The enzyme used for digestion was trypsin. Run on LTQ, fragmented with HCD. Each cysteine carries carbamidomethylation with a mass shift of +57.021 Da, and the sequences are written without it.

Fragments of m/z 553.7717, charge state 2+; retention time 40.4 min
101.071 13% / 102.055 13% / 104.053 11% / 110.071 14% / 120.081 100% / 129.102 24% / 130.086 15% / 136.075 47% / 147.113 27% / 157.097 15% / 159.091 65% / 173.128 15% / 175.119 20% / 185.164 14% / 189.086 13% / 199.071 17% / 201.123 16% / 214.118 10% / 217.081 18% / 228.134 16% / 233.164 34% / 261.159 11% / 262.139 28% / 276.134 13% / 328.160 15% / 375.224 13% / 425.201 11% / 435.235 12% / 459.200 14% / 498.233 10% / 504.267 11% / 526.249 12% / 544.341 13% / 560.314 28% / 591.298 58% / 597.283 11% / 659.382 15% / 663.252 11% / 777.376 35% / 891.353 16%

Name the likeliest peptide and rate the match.
ESLWSELDK (0.99)

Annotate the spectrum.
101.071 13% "?" / 102.055 13% "a1" / 104.053 11% "?" / 110.071 14% "?" / 120.081 100% "?" / 129.102 24% "y1-H2O" / 130.086 15% "y1-NH3" / 136.075 47% "?" / 147.113 27% "y1" / 157.097 15% "?" / 159.091 65% "Imm-W" / 173.128 15% "?" / 175.119 20% "?" / 185.164 14% "?" / 189.086 13% "a2" / 199.071 17% "b2-H2O" / 201.123 16% "?" / 214.118 10% "?" / 217.081 18% "b2" / 228.134 16% "?" / 233.164 34% "?" / 261.159 11% "?" / 262.139 28% "y2" / 276.134 13% "?" / 328.160 15% "?" / 375.224 13% "y3" / 425.201 11% "?" / 435.235 12% "?" / 459.200 14% "?" / 498.233 10% "b4-H2O" / 504.267 11% "y4" / 526.249 12% "?" / 544.341 13% "?" / 560.314 28% "?" / 591.298 58% "y5" / 597.283 11% "?" / 659.382 15% "?" / 663.252 11% "?" / 777.376 35% "y6" / 891.353 16% "?"
Likely co-fragmented peptide: VNNMVLFDQATYDK (3+), giving b2 214.12, b3 328.16, y3 425.20, b4 459.20, y4 526.25, y5 597.28